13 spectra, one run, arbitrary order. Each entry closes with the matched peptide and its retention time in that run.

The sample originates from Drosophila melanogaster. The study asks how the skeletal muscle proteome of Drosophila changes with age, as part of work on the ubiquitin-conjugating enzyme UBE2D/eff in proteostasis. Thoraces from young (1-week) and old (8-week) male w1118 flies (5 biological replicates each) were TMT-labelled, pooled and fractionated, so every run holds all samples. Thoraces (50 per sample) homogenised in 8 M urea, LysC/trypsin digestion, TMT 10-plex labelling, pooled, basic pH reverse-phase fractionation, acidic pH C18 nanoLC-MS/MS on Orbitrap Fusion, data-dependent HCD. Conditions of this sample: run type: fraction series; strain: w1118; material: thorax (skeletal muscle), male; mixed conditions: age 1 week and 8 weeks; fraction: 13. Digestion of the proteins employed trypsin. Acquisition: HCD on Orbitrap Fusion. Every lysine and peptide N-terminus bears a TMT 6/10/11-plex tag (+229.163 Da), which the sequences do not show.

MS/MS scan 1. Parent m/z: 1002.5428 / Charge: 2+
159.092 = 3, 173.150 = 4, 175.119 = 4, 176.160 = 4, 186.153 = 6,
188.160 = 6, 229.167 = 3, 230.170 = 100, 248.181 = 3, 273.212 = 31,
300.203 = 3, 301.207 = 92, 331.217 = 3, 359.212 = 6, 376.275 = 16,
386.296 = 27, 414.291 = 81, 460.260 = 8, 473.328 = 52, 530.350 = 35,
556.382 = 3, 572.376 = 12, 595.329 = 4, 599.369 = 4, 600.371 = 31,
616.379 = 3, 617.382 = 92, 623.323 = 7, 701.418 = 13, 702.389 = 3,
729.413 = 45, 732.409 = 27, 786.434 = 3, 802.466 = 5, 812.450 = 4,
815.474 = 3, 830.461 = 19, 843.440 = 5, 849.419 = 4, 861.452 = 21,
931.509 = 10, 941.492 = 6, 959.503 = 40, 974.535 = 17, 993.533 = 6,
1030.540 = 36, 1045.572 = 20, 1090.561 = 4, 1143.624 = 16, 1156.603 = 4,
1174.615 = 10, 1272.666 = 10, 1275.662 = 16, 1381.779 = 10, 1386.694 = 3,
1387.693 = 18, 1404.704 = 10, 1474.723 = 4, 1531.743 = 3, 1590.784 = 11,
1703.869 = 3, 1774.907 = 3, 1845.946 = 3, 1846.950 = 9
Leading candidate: AIWETEALEDSGPK (99%)
Peak annotations:
376.28: y1 +K
473.33: y2 +P
530.35: y3 +G
617.38: y4 +S
732.41: y5 +D
861.45: y6 +E
974.54: y7 +L
1045.57: y8 +A
1174.62: y9 +E
1275.66: y10 +T
1404.70: y11 +E
1590.78: y12 +W
1703.87: y13 +I
301.21: b1 +A
414.29: b2 +I
600.37: b3 +W
729.41: b4 +E
830.46: b5 +T
959.50: b6 +E
1030.54: b7 +A
1143.62: b8 +L
1272.67: b9 +E
1387.69: b10 +D
1474.72: b11 +S
1531.74: b12 +G
599.37: y4-18
843.44: y6-18
1156.60: y9-18
1386.69: y11-18
812.45: b5-18
941.49: b6-18
273.21: a1
386.30: a2
572.38: a3
701.42: a4
802.47: a5
931.51: a6
993.53: p-18^2
159.09: Imm-W
230.17: tag ion
Probably mixed in: ETYPELQVIGGNVVTR (2+, m/z 1002.55): y1 175.12, b2 460.26, b3 623.32, y7 702.39, y8 815.47, b5 849.42, b7 1090.56, y13 1381.78
Eluted at 83.7 min

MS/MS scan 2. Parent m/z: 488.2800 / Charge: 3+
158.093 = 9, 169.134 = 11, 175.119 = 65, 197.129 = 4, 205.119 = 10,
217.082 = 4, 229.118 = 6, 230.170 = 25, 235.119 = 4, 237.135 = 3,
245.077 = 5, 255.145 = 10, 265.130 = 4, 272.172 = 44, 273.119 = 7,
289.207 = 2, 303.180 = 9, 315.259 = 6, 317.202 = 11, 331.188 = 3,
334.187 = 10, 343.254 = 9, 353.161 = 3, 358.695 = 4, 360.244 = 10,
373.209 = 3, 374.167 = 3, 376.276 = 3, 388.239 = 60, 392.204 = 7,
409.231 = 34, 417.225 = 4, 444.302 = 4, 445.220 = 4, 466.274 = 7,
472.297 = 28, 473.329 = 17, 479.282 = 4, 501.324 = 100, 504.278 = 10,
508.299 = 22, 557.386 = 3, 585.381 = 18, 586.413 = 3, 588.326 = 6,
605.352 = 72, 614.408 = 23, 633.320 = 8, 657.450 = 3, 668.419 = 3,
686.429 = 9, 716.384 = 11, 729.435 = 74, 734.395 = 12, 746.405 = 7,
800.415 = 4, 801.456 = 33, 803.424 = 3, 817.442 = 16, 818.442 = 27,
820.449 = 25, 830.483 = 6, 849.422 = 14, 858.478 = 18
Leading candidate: SALLDEPVHPR (99%)
Peak annotations:
175.12: y1 +R
272.17: y2 +P
409.23: y3 +H
205.12: y3^2
508.30: y4 +V
605.35: y5 +P
303.18: y5^2
734.40: y6 +E
849.42: y7 +D
317.20: b1 +S
388.24: b2 +A
501.32: b3 +L
614.41: b4 +L
729.44: b5 +D
858.48: b6 +E
158.09: y1-17
255.15: y2-17
392.20: y3-17
588.33: y5-17
716.38: y6-18
358.70: y6-18^2
289.21: a1
360.24: a2
473.33: a3
586.41: a4
830.48: a6
169.13: int PV-28
197.13: int PV
217.08: int DE-28
229.12: int LD
235.12: int HP
237.14: int VH
245.08: int DE
334.19: int PVH
230.17: tag ion
Eluted at 41.7 min

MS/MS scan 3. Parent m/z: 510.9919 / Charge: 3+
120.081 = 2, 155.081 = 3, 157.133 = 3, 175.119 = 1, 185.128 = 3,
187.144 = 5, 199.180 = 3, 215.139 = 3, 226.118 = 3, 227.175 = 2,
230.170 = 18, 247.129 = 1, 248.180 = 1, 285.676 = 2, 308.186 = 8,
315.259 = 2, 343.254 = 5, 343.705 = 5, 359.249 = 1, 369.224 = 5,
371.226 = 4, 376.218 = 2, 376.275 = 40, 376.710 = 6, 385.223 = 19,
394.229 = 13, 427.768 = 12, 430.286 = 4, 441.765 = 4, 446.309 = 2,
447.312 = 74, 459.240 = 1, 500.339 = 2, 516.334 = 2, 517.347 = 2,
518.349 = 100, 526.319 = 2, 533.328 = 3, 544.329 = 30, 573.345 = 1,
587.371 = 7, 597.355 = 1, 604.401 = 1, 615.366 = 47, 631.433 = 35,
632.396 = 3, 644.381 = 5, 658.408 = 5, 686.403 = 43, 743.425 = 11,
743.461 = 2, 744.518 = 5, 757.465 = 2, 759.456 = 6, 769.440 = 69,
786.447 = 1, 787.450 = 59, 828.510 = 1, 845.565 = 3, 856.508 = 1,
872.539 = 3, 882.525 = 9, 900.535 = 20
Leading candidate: LSNAATLLAAK (99%)
Peak annotations:
376.28: y1 +K
447.31: y2 +A
518.35: y3 +A
631.43: y4 +L
744.52: y5 +L
845.57: y6 +T
343.25: b1 +L
430.29: b2 +S
544.33: b3 +N
615.37: b4 +A
686.40: b5 +A
787.45: b6 +T
900.54: b7 +L
359.25: y1-17
500.34: y3-18
526.32: b3-18
597.36: b4-18
769.44: b6-18
882.53: b7-18
315.26: a1
516.33: a3
587.37: a4
658.41: a5
759.46: a6
872.54: a7
157.13: int LA-28
185.13: int LA
187.14: int TL-28
199.18: int LL-28
215.14: int TL
227.18: int LL
230.17: tag ion
Eluted at 88.5 min

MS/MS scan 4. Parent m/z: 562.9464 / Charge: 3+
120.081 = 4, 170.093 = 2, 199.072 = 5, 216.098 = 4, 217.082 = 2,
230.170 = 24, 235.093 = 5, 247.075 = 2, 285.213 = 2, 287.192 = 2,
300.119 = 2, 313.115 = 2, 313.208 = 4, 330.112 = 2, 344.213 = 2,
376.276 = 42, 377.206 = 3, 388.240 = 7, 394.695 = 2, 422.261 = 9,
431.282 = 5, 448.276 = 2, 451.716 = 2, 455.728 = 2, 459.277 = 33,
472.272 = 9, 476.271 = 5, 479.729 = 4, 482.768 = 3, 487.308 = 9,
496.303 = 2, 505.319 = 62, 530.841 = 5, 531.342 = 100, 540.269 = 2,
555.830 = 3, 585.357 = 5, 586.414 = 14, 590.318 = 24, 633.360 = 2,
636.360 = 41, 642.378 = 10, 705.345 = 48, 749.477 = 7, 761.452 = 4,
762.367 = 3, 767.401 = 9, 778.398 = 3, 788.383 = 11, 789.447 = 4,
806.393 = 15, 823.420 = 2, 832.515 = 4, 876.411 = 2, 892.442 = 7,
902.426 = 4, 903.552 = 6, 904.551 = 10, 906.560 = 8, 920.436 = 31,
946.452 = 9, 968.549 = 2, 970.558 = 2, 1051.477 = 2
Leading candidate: GTAMDTNMMEK (99%)
Peak annotations:
376.28: y1 +K
505.32: y2 +E
636.36: y3 +M
767.40: y4 +M
287.19: b1 +G
388.24: b2 +T
459.28: b3 +A
590.32: b4 +M
705.35: b5 +D
806.39: b6 +T
920.44: b7 +N
1051.48: b8 +M
487.31: y2-18
788.38: b6-18
902.43: b7-18
431.28: a3
778.40: a6
892.44: a7
199.07: int DT-18
216.10: int TN
217.08: int DT
247.08: int MD
230.17: tag ion
Eluted at 48.8 min

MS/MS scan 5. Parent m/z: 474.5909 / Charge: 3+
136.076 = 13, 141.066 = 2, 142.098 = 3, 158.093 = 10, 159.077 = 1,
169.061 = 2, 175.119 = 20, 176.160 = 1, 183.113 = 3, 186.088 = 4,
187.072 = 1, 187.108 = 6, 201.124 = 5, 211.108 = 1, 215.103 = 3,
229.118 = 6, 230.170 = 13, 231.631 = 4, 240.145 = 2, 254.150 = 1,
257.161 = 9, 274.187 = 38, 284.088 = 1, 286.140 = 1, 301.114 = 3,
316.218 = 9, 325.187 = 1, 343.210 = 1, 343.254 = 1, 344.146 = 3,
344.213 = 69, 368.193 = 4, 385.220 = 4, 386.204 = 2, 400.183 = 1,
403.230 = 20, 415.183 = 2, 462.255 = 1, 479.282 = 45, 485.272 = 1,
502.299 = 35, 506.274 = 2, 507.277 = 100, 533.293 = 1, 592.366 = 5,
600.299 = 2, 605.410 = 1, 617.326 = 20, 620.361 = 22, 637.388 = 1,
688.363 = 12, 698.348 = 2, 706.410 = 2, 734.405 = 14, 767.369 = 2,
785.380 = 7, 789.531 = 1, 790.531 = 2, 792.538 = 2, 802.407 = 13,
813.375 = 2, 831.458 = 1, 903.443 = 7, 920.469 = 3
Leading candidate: NYLNADVEVR (99%)
Peak annotations:
175.12: y1 +R
274.19: y2 +V
403.23: y3 +E
502.30: y4 +V
617.33: y5 +D
688.36: y6 +A
802.41: y7 +N
344.21: b1 +N
507.28: b2 +Y
620.36: b3 +L
734.41: b4 +N
920.47: b6 +AD
158.09: y1-17
257.16: y2-17
385.22: y3-18
386.20: y3-17
485.27: y4-17
600.30: y5-17
785.38: y7-17
903.44: b6-17
316.22: a1
479.28: a2
592.37: a3
706.41: a4
159.08: int AD-28
186.09: int NA
187.07: int AD
187.11: int DV-28
201.12: int VE-28
211.11: int VE-18
215.10: int DV
229.12: int VE
286.14: int ADV
301.11: int NAD
344.15: int DVE
400.18: int NADV
415.18: int ADVE
136.08: Imm-Y
230.17: tag ion
Eluted at 47.8 min

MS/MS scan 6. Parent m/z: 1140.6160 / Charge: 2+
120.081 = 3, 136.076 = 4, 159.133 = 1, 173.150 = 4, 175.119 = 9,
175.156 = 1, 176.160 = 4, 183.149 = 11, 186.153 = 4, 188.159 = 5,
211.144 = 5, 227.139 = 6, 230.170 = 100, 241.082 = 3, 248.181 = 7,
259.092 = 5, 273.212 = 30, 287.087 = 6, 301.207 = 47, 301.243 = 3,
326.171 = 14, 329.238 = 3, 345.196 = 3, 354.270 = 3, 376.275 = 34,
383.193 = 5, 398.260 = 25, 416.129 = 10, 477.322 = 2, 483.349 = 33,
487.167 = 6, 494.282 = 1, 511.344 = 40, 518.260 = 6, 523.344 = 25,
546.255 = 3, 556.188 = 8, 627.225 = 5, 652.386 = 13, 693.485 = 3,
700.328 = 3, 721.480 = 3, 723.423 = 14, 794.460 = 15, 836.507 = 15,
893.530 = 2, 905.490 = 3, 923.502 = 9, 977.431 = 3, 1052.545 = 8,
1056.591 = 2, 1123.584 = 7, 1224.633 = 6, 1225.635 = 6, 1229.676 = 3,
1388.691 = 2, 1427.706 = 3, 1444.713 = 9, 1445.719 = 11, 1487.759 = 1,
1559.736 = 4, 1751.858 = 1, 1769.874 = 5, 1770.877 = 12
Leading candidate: APIPLDGYTAEEAAEFK (99%)
Peak annotations:
376.28: y1 +K
523.34: y2 +F
652.39: y3 +E
723.42: y4 +A
794.46: y5 +A
923.50: y6 +E
1052.55: y7 +E
1123.58: y8 +A
1224.63: y9 +T
1444.71: y11 +GY
1559.74: y12 +D
1769.87: y14 +PL
301.21: b1 +A
398.26: b2 +P
511.34: b3 +I
721.48: b5 +PL
836.51: b6 +D
893.53: b7 +G
1056.59: b8 +Y
905.49: y6-18
1751.86: y14-18
273.21: a1
483.35: a3
693.49: a5
183.15: int PI-28
211.14: int PI
241.08: int EE-18
259.09: int EE
326.17: int PLD
383.19: int PLDG
546.26: int PLDGY
120.08: Imm-F
136.08: Imm-Y
230.17: tag ion
1225.64: y9+i
1445.72: y11+i
Eluted at 101.8 min

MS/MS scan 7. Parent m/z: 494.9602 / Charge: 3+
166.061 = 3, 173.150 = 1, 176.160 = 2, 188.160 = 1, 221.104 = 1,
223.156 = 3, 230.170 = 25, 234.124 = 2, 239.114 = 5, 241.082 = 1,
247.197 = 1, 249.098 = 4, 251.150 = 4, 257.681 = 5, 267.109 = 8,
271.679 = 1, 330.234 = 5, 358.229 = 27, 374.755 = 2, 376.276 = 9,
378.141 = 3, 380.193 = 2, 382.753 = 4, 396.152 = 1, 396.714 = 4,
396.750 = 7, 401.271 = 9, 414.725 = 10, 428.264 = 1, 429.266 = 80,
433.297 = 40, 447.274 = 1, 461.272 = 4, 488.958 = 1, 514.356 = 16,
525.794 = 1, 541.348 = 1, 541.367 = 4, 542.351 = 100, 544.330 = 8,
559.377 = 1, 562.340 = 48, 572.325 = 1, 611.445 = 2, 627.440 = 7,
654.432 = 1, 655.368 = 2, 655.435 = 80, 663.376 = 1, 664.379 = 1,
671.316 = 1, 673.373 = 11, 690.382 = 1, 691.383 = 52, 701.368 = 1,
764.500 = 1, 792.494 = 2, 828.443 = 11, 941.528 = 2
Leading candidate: QAILHEEGK (99%)
Peak annotations:
376.28: y1 +K
433.30: y2 +G
562.34: y3 +E
691.38: y4 +E
828.44: y5 +H
414.73: y5^2
941.53: y6 +L
358.23: b1 +Q
429.27: b2 +A
542.35: b3 +I
655.44: b4 +L
792.49: b5 +H
396.75: b5^2
461.27: b6^2 +E
525.79: b7^2 +E
544.33: y3-18
673.37: y4-18
330.23: a1
401.27: a2
514.36: a3
627.44: a4
764.50: a5
488.96: p-18^3
223.16: int LH-28
239.11: int HE-28
249.10: int HE-18
251.15: int LH
267.11: int HE
378.14: int HEE-18
380.19: int LHE
396.15: int HEE
230.17: tag ion
Eluted at 32.3 min

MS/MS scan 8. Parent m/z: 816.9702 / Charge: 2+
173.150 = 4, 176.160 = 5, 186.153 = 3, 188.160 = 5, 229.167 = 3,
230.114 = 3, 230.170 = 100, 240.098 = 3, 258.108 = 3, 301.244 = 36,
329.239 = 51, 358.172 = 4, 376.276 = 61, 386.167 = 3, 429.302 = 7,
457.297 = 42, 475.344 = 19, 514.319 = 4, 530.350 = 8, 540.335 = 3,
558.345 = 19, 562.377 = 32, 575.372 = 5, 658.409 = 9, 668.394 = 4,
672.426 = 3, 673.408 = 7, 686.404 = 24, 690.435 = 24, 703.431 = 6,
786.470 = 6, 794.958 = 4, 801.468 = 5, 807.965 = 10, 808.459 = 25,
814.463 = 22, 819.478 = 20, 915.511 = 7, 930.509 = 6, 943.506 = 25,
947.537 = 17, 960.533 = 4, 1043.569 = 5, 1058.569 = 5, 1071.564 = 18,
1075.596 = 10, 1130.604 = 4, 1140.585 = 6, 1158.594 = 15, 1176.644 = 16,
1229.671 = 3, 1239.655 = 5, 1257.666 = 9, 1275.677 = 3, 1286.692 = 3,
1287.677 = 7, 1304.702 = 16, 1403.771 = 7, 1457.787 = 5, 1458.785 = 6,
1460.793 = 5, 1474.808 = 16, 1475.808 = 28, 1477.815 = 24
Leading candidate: VQTQQEQSVK (99%)
Peak annotations:
376.28: y1 +K
475.34: y2 +V
562.38: y3 +S
690.44: y4 +Q
819.48: y5 +E
947.54: y6 +Q
1075.60: y7 +Q
1176.64: y8 +T
1304.70: y9 +Q
329.24: b1 +V
457.30: b2 +Q
558.35: b3 +T
686.40: b4 +Q
814.46: b5 +Q
943.51: b6 +E
1071.56: b7 +Q
1158.59: b8 +S
1257.67: b9 +V
672.43: y4-18
673.41: y4-17
801.47: y5-18
930.51: y6-17
1058.57: y7-17
1286.69: y9-18
1287.68: y9-17
540.34: b3-18
668.39: b4-18
1140.59: b8-18
1239.66: b9-18
301.24: a1
429.30: a2
530.35: a3
658.41: a4
786.47: a5
915.51: a6
1043.57: a7
1130.60: a8
1229.67: a9
807.97: p-18^2
808.46: p-17^2
230.11: int QT
240.10: int QE-18
258.11: int QE
358.17: int QTQ
386.17: int QQE
230.17: tag ion
Eluted at 30.7 min

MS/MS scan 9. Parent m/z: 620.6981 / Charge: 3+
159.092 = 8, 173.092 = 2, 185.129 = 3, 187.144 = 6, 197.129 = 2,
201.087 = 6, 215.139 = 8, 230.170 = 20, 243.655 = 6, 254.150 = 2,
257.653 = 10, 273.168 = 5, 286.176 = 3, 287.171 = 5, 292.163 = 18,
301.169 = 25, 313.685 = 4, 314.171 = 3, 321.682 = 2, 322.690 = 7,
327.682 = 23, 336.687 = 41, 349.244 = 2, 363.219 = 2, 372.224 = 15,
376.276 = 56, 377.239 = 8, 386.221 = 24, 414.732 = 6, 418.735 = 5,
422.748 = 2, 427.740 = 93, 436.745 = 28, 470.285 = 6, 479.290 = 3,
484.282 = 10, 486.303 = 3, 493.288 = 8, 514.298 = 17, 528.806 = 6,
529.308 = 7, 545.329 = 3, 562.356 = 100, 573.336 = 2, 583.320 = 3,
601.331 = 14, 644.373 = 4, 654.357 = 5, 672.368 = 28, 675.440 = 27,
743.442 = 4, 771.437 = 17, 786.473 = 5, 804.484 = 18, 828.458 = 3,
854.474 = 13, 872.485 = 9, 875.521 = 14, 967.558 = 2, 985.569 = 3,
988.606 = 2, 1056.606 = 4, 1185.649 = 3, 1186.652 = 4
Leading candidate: FHSAVTLAEIWK (99%)
Peak annotations:
376.28: y1 +K
562.36: y2 +W
675.44: y3 +I
804.48: y4 +E
875.52: y5 +A
988.61: y6 +L
545.33: y7^2 +T
377.24: b1 +F
514.30: b2 +H
257.65: b2^2
601.33: b3 +S
301.17: b3^2
672.37: b4 +A
336.69: b4^2
771.44: b5 +V
386.22: b5^2
872.49: b6 +T
436.75: b6^2
985.57: b7 +L
493.29: b7^2
1056.61: b8 +A
528.81: b8^2
1185.65: b9 +E
273.17: y2-17^2
786.47: y4-18
583.32: b3-18
292.16: b3-18^2
654.36: b4-18
327.68: b4-18^2
854.47: b6-18
427.74: b6-18^2
967.56: b7-18
484.28: b7-18^2
349.24: a1
486.30: a2
573.34: a3
644.37: a4
743.44: a5
173.09: int AE-28
185.13: int LA
187.14: int TL-28
197.13: int TL-18
201.09: int AE
215.14: int TL
286.18: int TLA
314.17: int LAE
159.09: Imm-W
230.17: tag ion
529.31: b8^2+i
1186.65: b9+i
Eluted at 100.9 min

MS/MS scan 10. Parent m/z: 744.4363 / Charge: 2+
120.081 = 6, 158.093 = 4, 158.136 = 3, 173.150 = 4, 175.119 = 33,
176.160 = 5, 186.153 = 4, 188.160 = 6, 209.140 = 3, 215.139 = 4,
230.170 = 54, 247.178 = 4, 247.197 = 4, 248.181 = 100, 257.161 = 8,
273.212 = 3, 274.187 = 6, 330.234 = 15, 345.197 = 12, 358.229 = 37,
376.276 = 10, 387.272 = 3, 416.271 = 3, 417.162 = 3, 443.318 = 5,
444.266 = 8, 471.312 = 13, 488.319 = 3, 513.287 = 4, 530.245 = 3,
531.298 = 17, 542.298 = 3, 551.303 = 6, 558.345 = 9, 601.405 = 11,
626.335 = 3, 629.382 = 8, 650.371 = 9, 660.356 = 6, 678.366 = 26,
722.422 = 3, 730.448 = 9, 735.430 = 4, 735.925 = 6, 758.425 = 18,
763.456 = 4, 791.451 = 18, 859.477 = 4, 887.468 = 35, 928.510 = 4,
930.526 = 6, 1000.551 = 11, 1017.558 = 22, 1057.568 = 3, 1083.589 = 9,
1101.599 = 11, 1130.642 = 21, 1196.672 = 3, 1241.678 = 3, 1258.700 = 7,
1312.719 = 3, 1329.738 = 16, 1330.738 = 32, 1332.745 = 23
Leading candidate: QISAEEITIVR (99%)
Peak annotations:
175.12: y1 +R
274.19: y2 +V
387.27: y3 +I
488.32: y4 +T
601.41: y5 +I
730.45: y6 +E
930.53: y8 +AE
1017.56: y9 +S
1130.64: y10 +I
358.23: b1 +Q
471.31: b2 +I
558.35: b3 +S
629.38: b4 +A
758.43: b5 +E
887.47: b6 +E
1000.55: b7 +I
1101.60: b8 +T
158.09: y1-17
257.16: y2-17
1083.59: b8-18
1196.67: b9-18
330.23: a1
443.32: a2
859.48: a6
735.43: p-18^2
735.93: p-17^2
215.14: int IT
417.16: int SAEE
230.17: tag ion
Eluted at 66.1 min

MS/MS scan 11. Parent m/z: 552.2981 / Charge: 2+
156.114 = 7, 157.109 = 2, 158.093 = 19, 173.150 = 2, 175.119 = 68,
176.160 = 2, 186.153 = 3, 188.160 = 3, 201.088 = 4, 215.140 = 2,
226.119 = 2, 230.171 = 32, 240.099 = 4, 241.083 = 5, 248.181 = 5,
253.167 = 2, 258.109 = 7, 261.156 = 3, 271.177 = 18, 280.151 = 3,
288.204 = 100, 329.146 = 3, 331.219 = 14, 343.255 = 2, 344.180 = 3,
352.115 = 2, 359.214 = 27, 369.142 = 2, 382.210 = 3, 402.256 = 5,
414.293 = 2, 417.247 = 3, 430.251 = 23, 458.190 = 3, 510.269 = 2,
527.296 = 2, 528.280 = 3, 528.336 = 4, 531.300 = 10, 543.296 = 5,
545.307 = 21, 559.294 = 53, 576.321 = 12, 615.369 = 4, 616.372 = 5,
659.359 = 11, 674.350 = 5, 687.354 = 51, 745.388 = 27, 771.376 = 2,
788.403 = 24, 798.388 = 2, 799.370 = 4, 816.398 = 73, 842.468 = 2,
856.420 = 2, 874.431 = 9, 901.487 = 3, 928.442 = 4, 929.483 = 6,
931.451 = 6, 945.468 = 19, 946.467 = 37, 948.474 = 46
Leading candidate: EAEQELR (99%)
Peak annotations:
175.12: y1 +R
288.20: y2 +L
417.25: y3 +E
545.31: y4 +Q
674.35: y5 +E
745.39: y6 +A
359.21: b1 +E
430.25: b2 +A
559.29: b3 +E
687.35: b4 +Q
816.40: b5 +E
929.48: b6 +L
157.11: y1-18
158.09: y1-17
271.18: y2-17
527.30: y4-18
528.28: y4-17
798.39: b5-18
799.37: b5-17
331.22: a1
402.26: a2
531.30: a3
659.36: a4
788.40: a5
901.49: a6
543.30: p-18^2
201.09: int AE
240.10: int EQ-18
258.11: int EQ
329.15: int AEQ
458.19: int AEQE
230.17: tag ion
Eluted at 28.8 min

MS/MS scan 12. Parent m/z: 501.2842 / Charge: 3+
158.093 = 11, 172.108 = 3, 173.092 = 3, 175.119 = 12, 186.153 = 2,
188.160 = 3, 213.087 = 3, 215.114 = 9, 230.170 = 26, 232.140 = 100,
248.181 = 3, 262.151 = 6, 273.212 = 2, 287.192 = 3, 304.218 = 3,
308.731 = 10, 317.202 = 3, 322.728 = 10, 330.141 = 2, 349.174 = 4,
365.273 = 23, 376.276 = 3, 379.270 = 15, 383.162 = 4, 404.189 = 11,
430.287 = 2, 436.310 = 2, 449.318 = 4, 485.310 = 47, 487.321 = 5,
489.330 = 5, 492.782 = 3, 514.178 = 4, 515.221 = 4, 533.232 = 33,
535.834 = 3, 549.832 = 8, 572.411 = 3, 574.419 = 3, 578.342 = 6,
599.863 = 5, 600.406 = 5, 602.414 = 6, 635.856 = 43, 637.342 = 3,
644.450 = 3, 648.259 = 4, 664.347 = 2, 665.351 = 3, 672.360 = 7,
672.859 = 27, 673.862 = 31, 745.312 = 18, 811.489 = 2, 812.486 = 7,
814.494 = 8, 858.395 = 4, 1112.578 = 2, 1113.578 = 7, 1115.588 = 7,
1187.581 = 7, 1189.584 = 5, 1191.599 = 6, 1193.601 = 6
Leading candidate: GKLPDEGDGR (99%)
Peak annotations:
175.12: y1 +R
232.14: y2 +G
404.19: y4 +GD
533.23: y5 +E
648.26: y6 +D
745.31: y7 +P
858.40: y8 +L
287.19: b1 +G
644.45: b2 +K
322.73: b2^2
379.27: b3^2 +L
485.31: b5^2 +PD
549.83: b6^2 +E
578.34: b7^2 +G
635.86: b8^2 +D
158.09: y1-17
215.11: y2-17
330.14: y3-17
515.22: y5-18
213.09: int PD
514.18: int PDEGD
230.17: tag ion
Eluted at 29.8 min

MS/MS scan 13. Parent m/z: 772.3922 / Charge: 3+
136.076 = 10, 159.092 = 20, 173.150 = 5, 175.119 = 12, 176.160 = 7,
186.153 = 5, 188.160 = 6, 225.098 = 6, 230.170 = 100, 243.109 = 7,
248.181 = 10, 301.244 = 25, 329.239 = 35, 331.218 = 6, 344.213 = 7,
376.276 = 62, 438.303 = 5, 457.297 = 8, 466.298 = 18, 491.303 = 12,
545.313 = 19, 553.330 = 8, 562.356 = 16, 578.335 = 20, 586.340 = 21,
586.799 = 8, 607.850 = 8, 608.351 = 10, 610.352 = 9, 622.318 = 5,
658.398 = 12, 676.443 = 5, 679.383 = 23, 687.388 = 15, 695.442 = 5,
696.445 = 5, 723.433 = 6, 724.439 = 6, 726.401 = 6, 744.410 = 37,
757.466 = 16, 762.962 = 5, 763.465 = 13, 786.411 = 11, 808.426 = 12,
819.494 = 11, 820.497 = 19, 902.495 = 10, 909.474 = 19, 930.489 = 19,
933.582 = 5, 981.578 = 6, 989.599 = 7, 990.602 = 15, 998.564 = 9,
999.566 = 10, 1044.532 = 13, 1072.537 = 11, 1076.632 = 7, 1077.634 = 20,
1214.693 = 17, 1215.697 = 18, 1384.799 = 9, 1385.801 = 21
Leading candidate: NLETGWNQAYTETSDK (99%)
Peak annotations:
376.28: y1 +K
491.30: y2 +D
578.34: y3 +S
679.38: y4 +T
808.43: y5 +E
909.47: y6 +T
1072.54: y7 +Y
344.21: b1 +N
457.30: b2 +L
586.34: b3 +E
687.39: b4 +T
744.41: b5 +G
930.49: b6 +W
1044.53: b7 +N
726.40: b5-18
902.50: a6
136.08: Imm-Y
159.09: Imm-W
230.17: tag ion
Probably mixed in: VHSGIGSLWK (2+, m/z 771.46): b2 466.30, b3 553.33, y2 562.36, b4 610.35, b5 723.43, y5 819.49, y7 989.60, y8 1076.63
Eluted at 63.0 min